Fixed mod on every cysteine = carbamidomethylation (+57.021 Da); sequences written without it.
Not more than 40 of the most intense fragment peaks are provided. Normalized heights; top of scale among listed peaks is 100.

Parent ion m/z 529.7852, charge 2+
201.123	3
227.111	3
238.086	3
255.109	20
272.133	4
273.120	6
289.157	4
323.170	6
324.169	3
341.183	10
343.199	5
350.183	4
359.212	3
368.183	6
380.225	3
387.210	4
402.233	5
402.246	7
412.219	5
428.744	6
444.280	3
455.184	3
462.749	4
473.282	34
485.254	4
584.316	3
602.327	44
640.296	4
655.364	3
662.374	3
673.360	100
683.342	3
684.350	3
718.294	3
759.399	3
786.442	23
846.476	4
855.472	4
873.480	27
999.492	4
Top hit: ANSIAEAINR (99%)
Modifications: none
Calculated monoisotopic mass: 1057.5516 Da
Precursor mass error: +4.0 ppm
Matched intensity: 73%
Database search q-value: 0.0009
From protein: Beta-xylanase (Cthe_0912, A3DDW7)
Residues: 991-1000
Residues the ladder does not order: A1-N2, N9-R10
Ions assigned:
289.157 y2
402.246 y3
473.282 y4
602.327 y5
673.360 y6
786.442 y7
873.480 y8
273.120 b3
272.133 y2-NH3
584.316 y5-H2O
855.472 y8-H2O
485.254 y9-H2O 2+
255.109 b3-H2O
640.296 b7-NH3
201.123 internal SI

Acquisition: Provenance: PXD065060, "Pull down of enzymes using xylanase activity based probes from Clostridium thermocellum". The sample comes from Acetivibrio thermocellus DSM 2360. The sample: strain: DSM 2360; material: secretome; medium: MTC medium with cellobiose. Enzyme used for proteolysis: trypsin. Acquired on timsTOF HT.